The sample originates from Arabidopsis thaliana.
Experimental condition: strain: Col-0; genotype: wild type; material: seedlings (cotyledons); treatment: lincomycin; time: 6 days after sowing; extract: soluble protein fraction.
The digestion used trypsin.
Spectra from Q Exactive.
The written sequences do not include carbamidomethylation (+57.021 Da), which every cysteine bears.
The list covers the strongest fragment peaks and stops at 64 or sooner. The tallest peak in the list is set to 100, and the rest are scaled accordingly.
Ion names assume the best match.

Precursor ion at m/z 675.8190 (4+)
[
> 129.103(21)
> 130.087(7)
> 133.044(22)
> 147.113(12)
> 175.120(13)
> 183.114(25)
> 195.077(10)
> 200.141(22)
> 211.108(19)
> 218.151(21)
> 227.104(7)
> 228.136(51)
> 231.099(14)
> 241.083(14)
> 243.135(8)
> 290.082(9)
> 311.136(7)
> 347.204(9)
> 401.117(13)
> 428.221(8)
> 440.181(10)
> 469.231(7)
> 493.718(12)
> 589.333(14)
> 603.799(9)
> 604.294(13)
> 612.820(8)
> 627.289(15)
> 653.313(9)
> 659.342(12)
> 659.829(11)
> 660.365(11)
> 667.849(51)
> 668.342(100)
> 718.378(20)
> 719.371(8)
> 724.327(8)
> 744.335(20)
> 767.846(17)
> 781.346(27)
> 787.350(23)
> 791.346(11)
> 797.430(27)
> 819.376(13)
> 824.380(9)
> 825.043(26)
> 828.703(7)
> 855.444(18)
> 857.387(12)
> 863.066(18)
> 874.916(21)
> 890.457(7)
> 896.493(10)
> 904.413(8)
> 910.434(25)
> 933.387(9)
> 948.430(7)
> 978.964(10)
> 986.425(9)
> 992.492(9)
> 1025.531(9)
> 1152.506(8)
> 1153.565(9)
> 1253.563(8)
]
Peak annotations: 175.12 -> y1, 347.20 -> y3, 589.33 -> y5, 718.38 -> y6, 855.44 -> y7, 428.22 -> y7++, 992.49 -> y8, 1152.51 -> y9, 1253.56 -> y10, 767.85 -> y13++, 824.38 -> y14++, 874.92 -> y15++, 910.43 -> y16++, 978.96 -> y17++, 787.35 -> y20+++, 825.04 -> y21+++, 863.07 -> y22+++, 228.14 -> b2, 744.34 -> b6, 211.11 -> b2-NH3, 200.14 -> a2, 133.04 -> imm C(cam)
Best candidate: LNIECNHATLSGHTCHHELETAR
Match confidence: 99%
Elemental formula: C110H174N38O38S2; Theoretical neutral mass: 2699.2293 Da; Backbone bonds with an ion: 16 of 22; Neutral mass: 2699.247 Da; Residues the ladder does not order: E4-N6, S11-H13, L19-E20, T21-A22